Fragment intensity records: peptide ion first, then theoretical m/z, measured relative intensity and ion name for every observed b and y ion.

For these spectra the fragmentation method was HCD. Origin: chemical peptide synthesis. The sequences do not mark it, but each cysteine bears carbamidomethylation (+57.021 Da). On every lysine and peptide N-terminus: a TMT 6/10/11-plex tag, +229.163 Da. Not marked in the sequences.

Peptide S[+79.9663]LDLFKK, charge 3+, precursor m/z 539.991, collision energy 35
367.270; 7 <y2++>
376.276; 11 <y1>
397.169; 13 <b1>
440.805; 9 <y3++>
497.347; 100 <y4++>
554.860; 17 <y5++>
611.402; 30 <y6++>
621.849; 6 <b6++>
625.280; 16 <b3>
733.534; 2 <y2>
738.364; 3 <b4>

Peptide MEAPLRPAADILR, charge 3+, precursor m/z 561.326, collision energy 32
175.119; 29 <y1>
288.203; 1 <y2>
361.211; 4 <b1>
378.224; 9 <y7++>
401.287; 40 <y3>
456.275; 1 <y8++>
464.268; 31 <b6++>
490.253; 15 <b2>
516.314; 2 <y4>
583.831; 2 <b9++>
587.351; 4 <y5>
596.862; 26 <y11++>
641.345; 100 <b10++>
658.388; 4 <y6>
661.383; 5 <y12++>
697.887; 30 <b11++>
754.429; 27 <b12++>
755.441; 48 <y7>
771.427; 6 <b5>

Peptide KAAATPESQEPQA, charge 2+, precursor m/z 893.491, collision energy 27
218.114; 5 <y2>
315.166; 93 <y3>
444.209; 5 <y4>
564.345; 4 <b7++>
572.267; 1 <y5>
587.428; 3 <b1>
607.861; 2 <b8++>
658.465; 2 <b2>
659.299; 2 <y6>
671.890; 12 <b9++>
729.502; 3 <b3>
736.411; 100 <b10++>
784.938; 10 <b11++>
800.539; 6 <b4>
848.967; 26 <b12++>
901.587; 20 <b5>
986.443; 2 <y9>
1127.682; 6 <b7>
1214.714; 4 <b8>
1342.773; 7 <b9>
1471.816; 35 <b10>

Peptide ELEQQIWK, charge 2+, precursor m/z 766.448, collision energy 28
359.213; 65 <b1>
376.276; 71 <y1>
472.297; 35 <b2>
562.355; 100 <y2>
601.339; 63 <b3>
675.439; 43 <y3>
729.398; 38 <b4>
803.498; 27 <y4>
857.457; 65 <b5>
931.556; 35 <y5>
970.541; 62 <b6>
1060.599; 22 <y6>
1156.620; 20 <b7>
1173.683; 29 <y7>

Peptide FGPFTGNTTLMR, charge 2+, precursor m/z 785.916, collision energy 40
175.119; 100 <y1>
306.159; 15 <y2>
368.195; 2 <y6++>
377.239; 97 <b1>
419.243; 12 <y3>
434.260; 73 <b2>
520.291; 15 <y4>
531.313; 3 <b3>
621.339; 11 <y5>
678.381; 44 <b4>
735.382; 9 <y6>
779.429; 31 <b5>
792.403; 27 <y7>
836.450; 24 <b6>
893.451; 21 <y8>
950.493; 25 <b7>
1040.519; 8 <y9>
1051.541; 13 <b8>
1137.572; 40 <y10>
1152.589; 20 <b9>
1194.594; 77 <y11>
1265.673; 10 <b10>

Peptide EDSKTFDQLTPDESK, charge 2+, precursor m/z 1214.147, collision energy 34
359.213; 7 <b1>
376.276; 23 <y1>
463.308; 39 <y2>
474.240; 36 <b2>
561.272; 4 <b3>
592.350; 69 <y3>
641.340; 12 <b7++>
705.369; 6 <b8++>
707.377; 4 <y4>
761.911; 8 <b9++>
804.430; 100 <y5>
812.435; 10 <b10++>
905.478; 27 <y6>
918.530; 17 <b4>
934.014; 3 <y12++>
977.530; 37 <y13++>
982.996; 2 <b13++>
1018.562; 11 <y7>
1019.577; 11 <b5>
1026.512; 3 <b14++>
1035.044; 9 <y14++>
1146.620; 26 <y8>
1166.646; 5 <b6>
1261.647; 5 <y9>
1281.673; 45 <b7>
1408.716; 4 <y10>
1409.731; 9 <b8>
1509.763; 2 <y11>
1522.815; 8 <b9>
1623.863; 7 <b10>
1835.943; 2 <b12>

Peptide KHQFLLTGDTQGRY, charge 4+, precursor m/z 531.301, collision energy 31
182.081; 5 <y1>
262.135; 1 <y4++>
284.853; 15 <b3+++>
312.659; 5 <y5++>
333.876; 36 <b4+++>
338.182; 1 <y2>
362.747; 11 <b2++>
371.571; 22 <b5+++>
395.204; 29 <y3>
409.266; 3 <b6+++>
426.776; 34 <b3++>
442.948; 5 <b7+++>
449.207; 3 <y8++>
461.955; 3 <b8+++>
500.311; 79 <b4++>
523.262; 26 <y4>
533.980; 5 <b10+++>
556.853; 100 <b5++>
587.428; 1 <b1>
613.395; 42 <b6++>
624.310; 19 <y5>
647.707; 2 <b13+++>
663.919; 6 <b7++>
692.429; 5 <b8++>
739.337; 10 <y6>
749.943; 15 <b9++>
796.358; 21 <y7>
897.406; 16 <y8>
1010.490; 4 <y9>

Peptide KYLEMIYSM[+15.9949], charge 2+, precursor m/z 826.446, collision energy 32
166.053; 14 <y1>
253.085; 23 <y2>
416.149; 11 <y3>
496.813; 36 <b4++>
529.233; 1 <y4>
562.333; 92 <b5++>
587.428; 5 <b1>
618.875; 100 <b6++>
700.407; 56 <b7++>
743.923; 27 <b8++>
750.491; 4 <b2>
863.576; 6 <b3>
992.618; 18 <b4>
1123.659; 31 <b5>
1236.743; 24 <b6>
1399.806; 11 <b7>
1486.838; 3 <b8>

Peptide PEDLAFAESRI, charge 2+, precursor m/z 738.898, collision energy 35
132.102; 2 <y1>
288.203; 4 <y2>
375.235; 89 <y3>
456.266; 21 <b2>
504.278; 4 <y4>
571.292; 100 <b3>
575.315; 6 <y5>
673.351; 29 <b10++>
684.377; 25 <b4>
722.383; 8 <y6>
755.414; 57 <b5>
793.420; 30 <y7>
902.482; 29 <b6>
906.504; 47 <y8>
973.519; 22 <b7>
1021.531; 10 <y9>
1102.562; 26 <b8>
1150.574; 3 <y10>
1189.594; 6 <b9>